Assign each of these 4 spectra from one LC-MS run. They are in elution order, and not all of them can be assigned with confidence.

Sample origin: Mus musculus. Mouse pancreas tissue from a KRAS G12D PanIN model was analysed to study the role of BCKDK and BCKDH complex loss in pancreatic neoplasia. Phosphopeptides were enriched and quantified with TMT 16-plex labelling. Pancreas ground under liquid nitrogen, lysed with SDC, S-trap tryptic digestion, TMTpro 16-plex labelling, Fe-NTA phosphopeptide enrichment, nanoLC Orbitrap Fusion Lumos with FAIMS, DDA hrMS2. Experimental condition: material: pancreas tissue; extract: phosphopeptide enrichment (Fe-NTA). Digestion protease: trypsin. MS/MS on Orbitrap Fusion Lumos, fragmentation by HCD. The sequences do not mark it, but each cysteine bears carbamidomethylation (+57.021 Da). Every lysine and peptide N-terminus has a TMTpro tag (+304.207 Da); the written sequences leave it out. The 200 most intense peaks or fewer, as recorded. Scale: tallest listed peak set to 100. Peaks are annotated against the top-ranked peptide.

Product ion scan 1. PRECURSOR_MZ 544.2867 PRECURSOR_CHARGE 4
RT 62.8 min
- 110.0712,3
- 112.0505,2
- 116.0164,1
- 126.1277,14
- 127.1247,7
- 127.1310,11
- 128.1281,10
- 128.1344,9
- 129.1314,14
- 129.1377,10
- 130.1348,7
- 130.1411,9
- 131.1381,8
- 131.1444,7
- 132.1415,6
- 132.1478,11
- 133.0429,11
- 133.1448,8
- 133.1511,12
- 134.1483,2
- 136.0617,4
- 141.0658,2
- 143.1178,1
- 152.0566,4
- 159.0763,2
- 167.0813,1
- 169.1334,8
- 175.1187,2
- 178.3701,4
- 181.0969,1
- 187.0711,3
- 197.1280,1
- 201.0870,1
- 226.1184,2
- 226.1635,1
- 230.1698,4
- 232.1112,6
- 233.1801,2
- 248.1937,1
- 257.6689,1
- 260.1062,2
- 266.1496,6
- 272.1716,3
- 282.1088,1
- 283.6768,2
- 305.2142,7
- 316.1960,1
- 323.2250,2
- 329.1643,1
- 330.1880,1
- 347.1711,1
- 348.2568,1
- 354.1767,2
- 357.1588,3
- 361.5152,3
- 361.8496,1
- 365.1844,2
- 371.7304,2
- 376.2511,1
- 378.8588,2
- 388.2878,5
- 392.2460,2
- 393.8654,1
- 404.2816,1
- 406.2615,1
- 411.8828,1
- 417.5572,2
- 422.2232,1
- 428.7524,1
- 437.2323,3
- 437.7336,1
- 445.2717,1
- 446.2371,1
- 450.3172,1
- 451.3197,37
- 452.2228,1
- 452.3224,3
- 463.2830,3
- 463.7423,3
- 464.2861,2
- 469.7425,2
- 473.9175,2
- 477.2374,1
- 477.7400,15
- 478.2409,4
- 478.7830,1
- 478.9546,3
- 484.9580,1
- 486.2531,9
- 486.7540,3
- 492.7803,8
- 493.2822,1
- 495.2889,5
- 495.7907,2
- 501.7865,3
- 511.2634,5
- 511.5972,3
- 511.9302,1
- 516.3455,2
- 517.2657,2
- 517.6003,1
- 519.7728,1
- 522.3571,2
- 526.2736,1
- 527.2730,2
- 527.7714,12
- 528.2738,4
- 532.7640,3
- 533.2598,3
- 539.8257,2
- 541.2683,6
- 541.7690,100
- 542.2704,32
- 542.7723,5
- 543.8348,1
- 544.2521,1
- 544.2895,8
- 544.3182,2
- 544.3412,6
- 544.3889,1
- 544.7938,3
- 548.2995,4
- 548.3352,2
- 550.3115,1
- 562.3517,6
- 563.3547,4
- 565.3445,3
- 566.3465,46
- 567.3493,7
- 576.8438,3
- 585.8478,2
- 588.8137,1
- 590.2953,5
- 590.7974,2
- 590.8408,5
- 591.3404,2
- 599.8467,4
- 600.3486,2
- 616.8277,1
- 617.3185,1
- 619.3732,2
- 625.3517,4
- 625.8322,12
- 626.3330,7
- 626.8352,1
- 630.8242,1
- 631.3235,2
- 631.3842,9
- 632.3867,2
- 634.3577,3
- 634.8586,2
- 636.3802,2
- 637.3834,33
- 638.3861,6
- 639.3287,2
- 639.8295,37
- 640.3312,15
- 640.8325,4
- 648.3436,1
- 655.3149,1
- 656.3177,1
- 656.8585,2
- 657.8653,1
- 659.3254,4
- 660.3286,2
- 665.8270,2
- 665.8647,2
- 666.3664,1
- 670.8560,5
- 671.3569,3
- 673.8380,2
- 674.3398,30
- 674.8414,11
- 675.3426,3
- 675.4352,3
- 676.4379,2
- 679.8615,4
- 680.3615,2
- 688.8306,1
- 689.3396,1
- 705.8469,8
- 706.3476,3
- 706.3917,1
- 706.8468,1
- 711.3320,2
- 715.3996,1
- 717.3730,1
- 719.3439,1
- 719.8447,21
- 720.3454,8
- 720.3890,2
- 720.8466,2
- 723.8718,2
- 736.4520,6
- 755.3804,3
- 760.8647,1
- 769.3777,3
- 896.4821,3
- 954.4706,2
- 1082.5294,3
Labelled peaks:
ion	m/z
y1+	451.32
y1++	226.16
y2+	566.35
y2++	283.68
y3+	637.38
y4+	736.45
y5+	896.48
b1+	406.26
b3++	365.18
b5+	954.47
b5++	477.74
b6+	1082.53
b6++	541.77
b7++	590.30
b8++	639.83
b9++	719.84
b10++	769.38
y2-H2O+	548.34
y3-H2O+	619.37
y9-H2O++	665.86
b3-H3PO4+	631.38
b3-H3PO4++	316.20
b5-H3PO4++	428.75
b6-H3PO4++	492.78
b6-H2O++	532.76
b8-H3PO4++	590.84
b8-H2O++	630.82
b9-H3PO4++	670.86
b9-NH3++	711.33
b10-H3PO4++	720.39
b10-NH3++	760.86
parent++++	544.29
internal AD-CO	159.08
internal PV-CO	169.13
internal AD	187.07
internal PV	197.13
internal PQ	226.12
internal VC-CO	232.11
internal VC	260.11
internal PQQ	354.18
internal PVC	357.16
imm. C(cam)	133.04
intact tag	305.21
tag reporter	126.13
tag reporter	127.12
tag reporter	127.13
tag reporter	128.13
tag reporter	128.13
tag reporter	129.13
tag reporter	129.14
tag reporter	130.13
tag reporter	130.14
tag reporter	131.14
tag reporter	131.14
tag reporter	132.14
tag reporter	132.15
tag reporter	133.14
tag reporter	133.15
tag reporter	134.15
y1+ M+1	452.32
b5++ M+1	478.24
b6-H3PO4++ M+1	493.28
b6++ M+1	542.27
b6++ M+2	542.77
y2+ M+1	567.35
b7++ M+1	590.80
b8-H3PO4++ M+1	591.34
b8-H2O++ M+1	631.32
b3-H3PO4+ M+1	632.39
y3+ M+1	638.39
b8++ M+1	640.33
b8++ M+2	640.83
y9-H2O++ M+1	666.37
b9-H3PO4++ M+1	671.36
b9++ M+1	720.35
b9++ M+2	720.85
Rank 1: TRS[+79.9663]PQQPVCVADK, 98%
Molecular formula: C77[13C]14H155N22[15N]4O30PS
Precursor mass error: -1.6 ppm
Protein: Ribosomal RNA processing protein 36 homolog (Rrp36, Q3UFY0)
Neutral mass: 2173.118 Da

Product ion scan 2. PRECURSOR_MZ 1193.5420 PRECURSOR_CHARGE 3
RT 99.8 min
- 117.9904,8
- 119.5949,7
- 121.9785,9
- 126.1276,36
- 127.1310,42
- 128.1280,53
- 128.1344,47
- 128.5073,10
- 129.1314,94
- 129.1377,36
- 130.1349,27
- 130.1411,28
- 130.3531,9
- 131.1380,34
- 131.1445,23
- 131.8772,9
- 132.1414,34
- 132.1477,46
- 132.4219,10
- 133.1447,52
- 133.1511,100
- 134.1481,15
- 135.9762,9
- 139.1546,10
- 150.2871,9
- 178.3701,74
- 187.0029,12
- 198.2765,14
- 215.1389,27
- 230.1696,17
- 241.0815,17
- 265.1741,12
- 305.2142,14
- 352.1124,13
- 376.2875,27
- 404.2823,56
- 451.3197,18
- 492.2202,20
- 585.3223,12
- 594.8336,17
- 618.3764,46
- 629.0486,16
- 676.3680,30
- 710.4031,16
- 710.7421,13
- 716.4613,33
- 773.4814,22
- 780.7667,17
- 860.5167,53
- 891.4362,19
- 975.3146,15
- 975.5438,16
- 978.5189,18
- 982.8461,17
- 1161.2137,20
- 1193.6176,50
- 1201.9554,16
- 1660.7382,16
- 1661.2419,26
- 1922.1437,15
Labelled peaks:
ion	m/z
y1+	451.32
y4+	716.46
y5+	773.48
y6+	860.52
y7+	975.54
y9++	594.83
y10++	676.37
y14++	891.44
b1+	404.28
b3+	618.38
b6-H3PO4+	978.52
a1+	376.29
internal DYGR	492.22
intact tag	305.21
tag reporter	126.13
tag reporter	127.13
tag reporter	128.13
tag reporter	128.13
tag reporter	129.13
tag reporter	129.14
tag reporter	130.13
tag reporter	130.14
tag reporter	131.14
tag reporter	131.14
tag reporter	132.14
tag reporter	132.15
tag reporter	133.14
tag reporter	133.15
tag reporter	134.15
Rank 1: VVDYS[+79.9663]QFQESDDADEDYGRDSGPPAK, 75%; else VVDYSQFQES[+79.9663]DDADEDYGRDSGPPAK, 10%
The peaks do not settle the modification site.
Protein: Nuclear ubiquitous casein and cyclin-dependent kinase substrate 1 (Nucks1, Q80XU3)
Neutral mass: 3577.604 Da

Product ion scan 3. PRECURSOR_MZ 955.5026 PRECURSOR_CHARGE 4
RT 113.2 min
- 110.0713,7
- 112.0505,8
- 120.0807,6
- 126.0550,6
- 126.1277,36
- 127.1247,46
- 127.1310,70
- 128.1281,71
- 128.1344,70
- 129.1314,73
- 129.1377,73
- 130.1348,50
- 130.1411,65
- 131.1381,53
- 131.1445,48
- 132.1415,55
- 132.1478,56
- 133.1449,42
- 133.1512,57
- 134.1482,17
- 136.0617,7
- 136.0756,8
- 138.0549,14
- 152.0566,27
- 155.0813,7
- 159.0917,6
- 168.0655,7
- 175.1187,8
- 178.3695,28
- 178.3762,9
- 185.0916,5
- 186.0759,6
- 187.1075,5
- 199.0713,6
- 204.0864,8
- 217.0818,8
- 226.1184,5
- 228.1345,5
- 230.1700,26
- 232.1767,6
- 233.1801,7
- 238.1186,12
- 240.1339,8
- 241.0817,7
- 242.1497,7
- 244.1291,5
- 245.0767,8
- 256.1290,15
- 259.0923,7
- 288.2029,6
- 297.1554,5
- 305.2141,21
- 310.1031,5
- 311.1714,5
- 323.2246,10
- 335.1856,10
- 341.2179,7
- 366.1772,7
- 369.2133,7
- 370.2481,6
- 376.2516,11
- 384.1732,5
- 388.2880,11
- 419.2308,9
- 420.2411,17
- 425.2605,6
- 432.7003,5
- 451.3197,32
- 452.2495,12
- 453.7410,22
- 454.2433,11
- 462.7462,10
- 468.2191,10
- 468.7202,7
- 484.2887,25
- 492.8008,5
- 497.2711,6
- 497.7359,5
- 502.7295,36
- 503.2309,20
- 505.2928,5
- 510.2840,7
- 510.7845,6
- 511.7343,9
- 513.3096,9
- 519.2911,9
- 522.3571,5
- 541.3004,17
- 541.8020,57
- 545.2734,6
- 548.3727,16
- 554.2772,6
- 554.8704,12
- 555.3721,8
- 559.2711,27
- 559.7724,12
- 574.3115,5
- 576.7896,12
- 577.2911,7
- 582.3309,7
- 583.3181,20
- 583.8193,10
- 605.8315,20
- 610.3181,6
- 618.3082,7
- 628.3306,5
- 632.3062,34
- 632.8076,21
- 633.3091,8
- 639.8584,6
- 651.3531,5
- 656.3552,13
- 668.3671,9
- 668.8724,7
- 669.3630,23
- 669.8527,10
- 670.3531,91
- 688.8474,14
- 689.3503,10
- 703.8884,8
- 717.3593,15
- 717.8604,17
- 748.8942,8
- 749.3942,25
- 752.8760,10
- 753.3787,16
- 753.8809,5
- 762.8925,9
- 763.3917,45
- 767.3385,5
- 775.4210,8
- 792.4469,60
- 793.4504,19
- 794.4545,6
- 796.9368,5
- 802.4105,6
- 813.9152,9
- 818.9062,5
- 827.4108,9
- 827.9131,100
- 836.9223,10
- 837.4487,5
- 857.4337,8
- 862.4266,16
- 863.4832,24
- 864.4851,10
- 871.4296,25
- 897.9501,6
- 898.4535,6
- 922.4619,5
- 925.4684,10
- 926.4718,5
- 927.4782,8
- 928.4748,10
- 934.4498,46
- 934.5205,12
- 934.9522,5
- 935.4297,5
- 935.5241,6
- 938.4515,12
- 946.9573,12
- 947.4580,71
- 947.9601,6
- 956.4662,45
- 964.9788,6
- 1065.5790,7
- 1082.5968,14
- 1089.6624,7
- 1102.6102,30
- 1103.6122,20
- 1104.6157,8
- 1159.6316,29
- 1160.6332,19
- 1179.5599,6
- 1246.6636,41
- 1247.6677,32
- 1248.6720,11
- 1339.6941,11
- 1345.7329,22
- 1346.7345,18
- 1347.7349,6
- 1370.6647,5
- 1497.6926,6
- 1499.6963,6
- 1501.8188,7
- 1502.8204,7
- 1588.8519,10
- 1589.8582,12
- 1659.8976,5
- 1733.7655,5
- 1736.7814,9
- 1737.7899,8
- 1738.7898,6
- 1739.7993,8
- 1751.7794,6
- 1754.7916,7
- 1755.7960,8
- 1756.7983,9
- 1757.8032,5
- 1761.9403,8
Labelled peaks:
ion	m/z
y1+	175.12
y2+	288.20
y3+	425.26
y7+	792.45
y8+	863.48
y9+	934.52
y11+	1102.61
y12+	1159.63
y13+	1246.66
y14+	1345.73
y16+	1501.82
y17+	1588.85
y18+	1659.90
b1+	376.25
b2+	513.31
b4+	767.34
b4++	384.17
b5++	432.70
b6+	935.43
b6++	468.22
b7++	511.73
b9++	632.31
b10++	688.85
b11++	717.36
b12++	752.88
b13++	802.41
y7-NH3+	775.42
b3-H2O+	582.33
b4-H3PO4+	669.36
b4-H3PO4++	335.19
b6-H3PO4+	837.45
b6-H3PO4++	419.23
b7-H3PO4++	462.75
b7-H2O++	502.73
b8-H3PO4++	519.29
b8-H2O++	559.27
b9-H3PO4++	583.32
b10-H3PO4++	639.86
b11-H3PO4++	668.37
b12-H3PO4++	703.89
b14-H3PO4++	796.94
b14-H2O++	836.92
b17-NH3++	964.98
internal GPA	226.12
internal GAV	228.13
internal PAS-H2O	238.12
internal PAA	240.13
internal LGA	242.15
internal SGV	244.13
internal PAS	256.13
internal GPAA	297.16
internal PAAA	311.17
internal LGAV	341.22
internal PASL	369.21
internal PASLQ	497.27
internal PGTLTA	541.30
imm. H	110.07
intact tag	305.21
tag reporter	126.13
tag reporter	127.12
tag reporter	127.13
tag reporter	128.13
tag reporter	128.13
tag reporter	129.13
tag reporter	129.14
tag reporter	130.13
tag reporter	130.14
tag reporter	131.14
tag reporter	131.14
tag reporter	132.14
tag reporter	132.15
tag reporter	133.14
tag reporter	133.15
tag reporter	134.15
b6++ M+1	468.72
b7-H2O++ M+1	503.23
b8-H2O++ M+1	559.77
b9-H3PO4++ M+1	583.82
b9++ M+1	632.81
b9++ M+2	633.31
b11-H3PO4++ M+1	668.87
b10++ M+1	689.35
b11++ M+1	717.86
b12++ M+1	753.38
b12++ M+2	753.88
y7+ M+1	793.45
y7+ M+2	794.45
y8+ M+1	864.49
y9+ M+1	935.52
y11+ M+1	1103.61
y11+ M+2	1104.62
y12+ M+1	1160.63
y13+ M+1	1247.67
y13+ M+2	1248.67
y14+ M+1	1346.73
y14+ M+2	1347.73
y16+ M+1	1502.82
y17+ M+1	1589.86
Rank 1: AHSS[+79.9663]PASLQLGAVSPGTLTASGVVSGPAAAPAAQHLR, 50%; else AHS[+79.9663]SPASLQLGAVSPGTLTASGVVSGPAAAPAAQHLR, 45%
The peaks do not settle the modification site.
Protein: Transcriptional coactivator YAP1 (Yap1, P46938)
Neutral mass: 3817.981 Da

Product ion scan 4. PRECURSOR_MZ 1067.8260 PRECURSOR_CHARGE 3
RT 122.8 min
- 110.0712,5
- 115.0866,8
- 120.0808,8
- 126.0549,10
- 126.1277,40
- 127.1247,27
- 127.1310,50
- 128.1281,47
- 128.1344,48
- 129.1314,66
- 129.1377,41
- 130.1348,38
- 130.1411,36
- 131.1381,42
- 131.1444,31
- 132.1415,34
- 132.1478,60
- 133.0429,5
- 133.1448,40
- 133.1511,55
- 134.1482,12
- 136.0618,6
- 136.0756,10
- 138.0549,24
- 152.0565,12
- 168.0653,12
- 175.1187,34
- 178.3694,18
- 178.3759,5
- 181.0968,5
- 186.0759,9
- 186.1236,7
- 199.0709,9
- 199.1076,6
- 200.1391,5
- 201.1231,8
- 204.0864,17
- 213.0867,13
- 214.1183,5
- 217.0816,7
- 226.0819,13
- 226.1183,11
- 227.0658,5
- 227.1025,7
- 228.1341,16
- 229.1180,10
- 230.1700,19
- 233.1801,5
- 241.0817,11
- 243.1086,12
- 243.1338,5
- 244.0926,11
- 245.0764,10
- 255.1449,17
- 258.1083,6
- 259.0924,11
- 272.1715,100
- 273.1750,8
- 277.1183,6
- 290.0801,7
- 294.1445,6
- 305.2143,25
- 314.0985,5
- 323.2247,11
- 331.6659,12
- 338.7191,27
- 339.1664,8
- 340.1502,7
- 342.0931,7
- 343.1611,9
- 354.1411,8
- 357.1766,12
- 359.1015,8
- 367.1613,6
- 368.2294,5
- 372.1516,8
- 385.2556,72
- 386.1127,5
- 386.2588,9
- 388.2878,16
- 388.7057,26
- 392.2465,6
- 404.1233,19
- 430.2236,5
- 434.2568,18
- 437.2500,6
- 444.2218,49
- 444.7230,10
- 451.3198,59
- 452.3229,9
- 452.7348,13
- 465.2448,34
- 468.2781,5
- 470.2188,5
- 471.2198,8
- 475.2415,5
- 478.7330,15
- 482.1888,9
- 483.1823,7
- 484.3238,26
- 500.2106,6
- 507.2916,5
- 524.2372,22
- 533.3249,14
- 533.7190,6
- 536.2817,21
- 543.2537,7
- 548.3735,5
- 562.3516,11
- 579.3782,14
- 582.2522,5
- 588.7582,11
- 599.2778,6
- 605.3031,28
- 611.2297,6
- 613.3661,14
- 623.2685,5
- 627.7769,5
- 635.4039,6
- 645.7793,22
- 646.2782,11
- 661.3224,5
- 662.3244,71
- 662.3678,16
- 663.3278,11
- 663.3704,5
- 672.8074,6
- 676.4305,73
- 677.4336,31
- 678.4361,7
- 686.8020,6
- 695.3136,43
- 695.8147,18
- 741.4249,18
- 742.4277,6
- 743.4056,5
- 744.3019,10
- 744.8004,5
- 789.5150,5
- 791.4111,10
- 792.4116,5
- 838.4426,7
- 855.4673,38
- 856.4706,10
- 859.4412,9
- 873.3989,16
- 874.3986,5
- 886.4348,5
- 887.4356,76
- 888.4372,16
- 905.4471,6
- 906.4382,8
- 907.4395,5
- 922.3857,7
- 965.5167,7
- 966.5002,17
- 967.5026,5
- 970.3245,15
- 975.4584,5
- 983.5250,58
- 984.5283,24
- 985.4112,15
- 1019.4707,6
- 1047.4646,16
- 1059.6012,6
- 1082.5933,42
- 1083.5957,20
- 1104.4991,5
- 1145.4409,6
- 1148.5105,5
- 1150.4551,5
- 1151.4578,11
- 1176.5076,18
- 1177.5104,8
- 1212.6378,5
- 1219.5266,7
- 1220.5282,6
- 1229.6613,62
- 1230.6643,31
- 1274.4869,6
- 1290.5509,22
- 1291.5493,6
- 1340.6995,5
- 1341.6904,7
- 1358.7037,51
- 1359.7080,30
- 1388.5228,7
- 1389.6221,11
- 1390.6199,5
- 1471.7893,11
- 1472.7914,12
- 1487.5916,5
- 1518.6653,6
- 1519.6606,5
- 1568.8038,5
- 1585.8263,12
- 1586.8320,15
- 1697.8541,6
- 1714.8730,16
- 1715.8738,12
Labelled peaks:
ion	m/z
y1+	175.12
y2+	272.17
y3+	385.26
y4+	484.32
y5+	613.37
y6+	741.42
y7+	855.47
y8+	983.53
y9+	1082.59
y10+	1229.66
y11+	1358.70
y12+	1471.79
y13+	1585.83
y14+	1714.87
b1+	465.24
b2+	536.28
b6+	985.41
b7+	1145.44
b8+	1274.49
b9+	1388.52
b10+	1487.59
y2-NH3+	255.14
y3-NH3+	368.23
y7-NH3+	838.44
y8-H2O+	965.52
y8-NH3+	966.50
y10-NH3+	1212.64
y11-H2O+	1340.70
y13-NH3+	1568.80
y14-NH3+	1697.85
b3-H3PO4+	605.30
b4-H3PO4+	662.32
b6-H3PO4+	887.44
b7-H3PO4+	1047.46
b8-H3PO4+	1176.51
b9-H3PO4+	1290.55
b10-H3PO4+	1389.62
b11-H3PO4+	1518.67
a1+	437.25
internal NV-CO	186.12
internal NL-CO	200.14
internal VE-CO	201.12
internal NV	214.12
internal EN-H2O	226.08
internal PQ	226.12
internal NL	228.13
internal VE	229.12
internal QN	243.11
internal LE	243.13
internal EN	244.09
internal QE	258.11
internal EF	277.12
internal CE	290.08
internal ENL-H2O	339.17
internal ENV	343.16
internal NQE-H2O	354.14
internal ENL	357.18
internal NQE	372.15
internal CEN-H2O	386.11
internal CEN	404.12
internal NQEV	471.22
internal QNQE	500.21
imm. F	120.08
imm. C(cam)	133.04
intact tag	305.21
tag reporter	126.13
tag reporter	127.12
tag reporter	127.13
tag reporter	128.13
tag reporter	128.13
tag reporter	129.13
tag reporter	129.14
tag reporter	130.13
tag reporter	130.14
tag reporter	131.14
tag reporter	131.14
tag reporter	132.14
tag reporter	132.15
tag reporter	133.14
tag reporter	133.15
tag reporter	134.15
y2+ M+1	273.18
y3+ M+1	386.26
b4-H3PO4+ M+1	663.33
y6+ M+1	742.43
y7+ M+1	856.47
b6-H3PO4+ M+1	888.44
y8-NH3+ M+1	967.50
y8+ M+1	984.53
y9+ M+1	1083.60
b8-H3PO4+ M+1	1177.51
y10+ M+1	1230.66
b9-H3PO4+ M+1	1291.55
y11+ M+1	1359.71
b10-H3PO4+ M+1	1390.62
y12+ M+1	1472.79
b11-H3PO4+ M+1	1519.66
y13+ M+1	1586.83
y14+ M+1	1715.87
Rank 1: CAS[+79.9663]GPQCENVENLEFVQNQEVLPR, 99%
Molecular formula: C125[13C]7H211N36[15N]2O48PS2
Precursor mass error: -1.0 ppm
Protein: Protein transport protein Sec16A (Sec16a, E9QAT4)
Neutral mass: 3200.456 Da